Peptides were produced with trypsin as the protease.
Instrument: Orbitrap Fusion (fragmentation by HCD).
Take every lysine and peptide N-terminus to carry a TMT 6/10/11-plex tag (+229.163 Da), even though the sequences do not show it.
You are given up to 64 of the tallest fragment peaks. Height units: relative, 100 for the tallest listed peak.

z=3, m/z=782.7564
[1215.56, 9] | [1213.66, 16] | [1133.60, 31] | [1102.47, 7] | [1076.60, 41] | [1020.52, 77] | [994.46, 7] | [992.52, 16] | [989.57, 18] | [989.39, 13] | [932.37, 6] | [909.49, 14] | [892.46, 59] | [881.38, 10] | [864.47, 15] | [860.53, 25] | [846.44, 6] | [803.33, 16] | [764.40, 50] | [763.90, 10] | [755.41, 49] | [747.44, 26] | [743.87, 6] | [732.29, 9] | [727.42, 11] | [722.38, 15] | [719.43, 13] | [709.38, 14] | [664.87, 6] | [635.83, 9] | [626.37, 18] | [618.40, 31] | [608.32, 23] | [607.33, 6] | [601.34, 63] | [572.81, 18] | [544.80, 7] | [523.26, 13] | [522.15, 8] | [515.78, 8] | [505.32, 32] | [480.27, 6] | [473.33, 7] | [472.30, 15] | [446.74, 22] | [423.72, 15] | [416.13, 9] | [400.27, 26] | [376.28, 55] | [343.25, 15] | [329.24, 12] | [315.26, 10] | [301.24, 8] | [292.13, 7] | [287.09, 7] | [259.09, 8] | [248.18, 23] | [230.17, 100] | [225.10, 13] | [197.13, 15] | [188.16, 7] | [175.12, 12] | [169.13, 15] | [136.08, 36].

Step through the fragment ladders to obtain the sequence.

The precursor's neutral mass is 2345.247 Da, given m/z 782.7564 and charge 3+.

y series read C-terminus first; origin at water plus a proton (19.018):
y1 376.28: +357.26 = K(+229.16)
y2 505.32: +129.04 = E
y3 618.40: +113.08 = L/I
y4 747.44: +129.04 = E
y5 860.53: +113.09 = L/I
y6 989.57: +129.04 = E
y7 1076.60: +87.03 = S
y8 1213.66: +137.06 = H
Intact peptide (MH+) less the final y ion: 1132.59 = a gap, not read here

The b-ion series, read from the N-terminus, with a start of 1.007 (one proton):
b1 343.25: +342.24 = L/I with the terminal +229.16
b2 472.30: +129.05 = E
b3 601.34: +129.04 = E
b4 764.40: +163.06 = Y
b5 892.46: +128.06 = Q
b6 1020.52: +128.06 = Q
b7 1133.60: +113.08 = L/I

The matched peptide is LEEYQQIHSELELEK, calculated mass 2345.252 Da. These steps cannot tell L from I.

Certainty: 99%
Labelled peaks: 136.08 imm Y; 225.10 int(HS); 230.17 whole tag; 259.09 int(EE); 292.13 int(YQ); 315.26 a1; 343.25 b1; 376.28 y1; 472.30 b2; 505.32 y2; 601.34 b3; 607.33 y8²⁺; 618.40 y3; 635.83 b8²⁺; 743.87 b10²⁺; 747.44 y4; 764.40 b4; 860.53 y5; 864.47 y12-H2O²⁺; 892.46 b5; 989.57 y6; 992.52 a6; 1020.52 b6; 1076.60 y7; 1133.60 b7; 1213.66 y8